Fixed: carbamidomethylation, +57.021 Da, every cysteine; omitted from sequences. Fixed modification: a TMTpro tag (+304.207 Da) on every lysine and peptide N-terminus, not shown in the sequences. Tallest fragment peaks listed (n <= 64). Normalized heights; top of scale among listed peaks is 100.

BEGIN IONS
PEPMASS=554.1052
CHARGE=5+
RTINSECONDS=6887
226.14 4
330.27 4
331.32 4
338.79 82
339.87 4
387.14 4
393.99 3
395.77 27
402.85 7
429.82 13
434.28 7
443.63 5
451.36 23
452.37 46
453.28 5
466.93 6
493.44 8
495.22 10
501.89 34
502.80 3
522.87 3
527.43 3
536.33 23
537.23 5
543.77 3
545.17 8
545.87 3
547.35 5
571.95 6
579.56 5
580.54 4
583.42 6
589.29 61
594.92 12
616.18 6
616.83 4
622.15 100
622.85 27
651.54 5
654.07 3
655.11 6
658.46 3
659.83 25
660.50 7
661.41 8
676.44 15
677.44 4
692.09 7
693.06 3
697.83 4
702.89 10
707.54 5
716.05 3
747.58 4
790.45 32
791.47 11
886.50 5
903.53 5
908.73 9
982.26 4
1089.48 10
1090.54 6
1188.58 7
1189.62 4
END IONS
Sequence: ELNELVSAIEEHFFQPQK
Probability: 0.99
Other possibilities: none close
Formula: C114[13C]14H198N26[15N]4O37
Calculated monoisotopic mass: 2765.4885 Da
Mass error: +0.4 ppm
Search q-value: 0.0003
Source protein: Phosphopentomutase (PGM2, Q96G03)
Species: Homo sapiens
Order not shown by the fragments: E1-L2, S7-I9, E10-F13, P16-Q17
Matched peaks: y1^2 226.14; y3^2 338.79; b4^2 395.77; y4^2 402.85; y1 451.36; b5^2 452.37; b6^2 501.89; y10^3 or b7-H2O^2 536.33; b2 547.35; y12^3 589.29; y13^3 622.15; y3-H2O 658.46; y14^3 659.83; b3 661.41; y3 676.44; y3 iso1 677.44; y15^3 702.89; y9^2 747.58; b4 790.45; b4 iso1 791.47; b5-NH3 886.50; b5 903.53; b13^2 908.73; b14^2 982.26

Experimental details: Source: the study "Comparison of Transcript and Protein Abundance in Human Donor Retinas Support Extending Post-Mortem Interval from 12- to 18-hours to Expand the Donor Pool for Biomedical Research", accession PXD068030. Sample species: Homo sapiens. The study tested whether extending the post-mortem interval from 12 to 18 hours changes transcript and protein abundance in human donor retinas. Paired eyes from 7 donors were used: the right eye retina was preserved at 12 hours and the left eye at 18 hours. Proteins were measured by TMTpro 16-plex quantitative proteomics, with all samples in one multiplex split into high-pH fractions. Peptides were produced with trypsin as the protease. The instrument in this experiment was Orbitrap Eclipse; ions were fragmented by CID. The fragment scans are low resolution (about ±0.5 m/z).